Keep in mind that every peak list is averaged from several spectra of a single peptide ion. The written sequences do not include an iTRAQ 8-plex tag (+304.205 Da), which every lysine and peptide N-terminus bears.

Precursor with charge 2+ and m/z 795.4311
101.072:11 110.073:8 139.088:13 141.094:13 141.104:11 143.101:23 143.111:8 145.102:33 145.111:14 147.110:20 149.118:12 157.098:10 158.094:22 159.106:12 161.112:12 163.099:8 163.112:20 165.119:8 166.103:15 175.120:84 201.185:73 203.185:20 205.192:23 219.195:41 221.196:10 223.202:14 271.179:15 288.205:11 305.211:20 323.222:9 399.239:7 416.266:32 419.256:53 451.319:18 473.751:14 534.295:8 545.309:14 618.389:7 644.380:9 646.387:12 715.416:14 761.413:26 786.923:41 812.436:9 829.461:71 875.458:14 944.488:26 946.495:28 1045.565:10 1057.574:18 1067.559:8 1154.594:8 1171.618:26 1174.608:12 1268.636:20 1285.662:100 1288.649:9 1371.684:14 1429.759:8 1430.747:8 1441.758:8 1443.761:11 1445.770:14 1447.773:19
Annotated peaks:
101.072 imm. Q
158.094 y(1)-NH3
175.120 y(1)
271.179 y(2)-NH3
288.205 y(2)
305.211 tag ion
399.239 y(3)-NH3
416.266 y(3)
419.256 b(1)
545.309 y(4)
618.389 a(3)
644.380 y(5)
646.387 b(3)
715.416 y(6)
761.413 b(4)
786.923 prec-NH3++
812.436 y(7)-NH3
829.461 y(7)
875.458 b(5)
944.488 y(8)
946.495 b(6)
1045.565 b(7)
1057.574 y(9)
1154.594 y(10)-NH3
1171.618 y(10)
1174.608 b(8)
Top candidate: NNLDNAVEQLR (very high)
Modifications: only the fixed ones
Monoisotopic mass: 1588.8476 Da
Backbone bonds with an ion: 10 of 10
Species: Escherichia coli
Order taken from the database: none

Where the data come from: The biological material was derived from Escherichia coli. Fragmentation technique: HCD.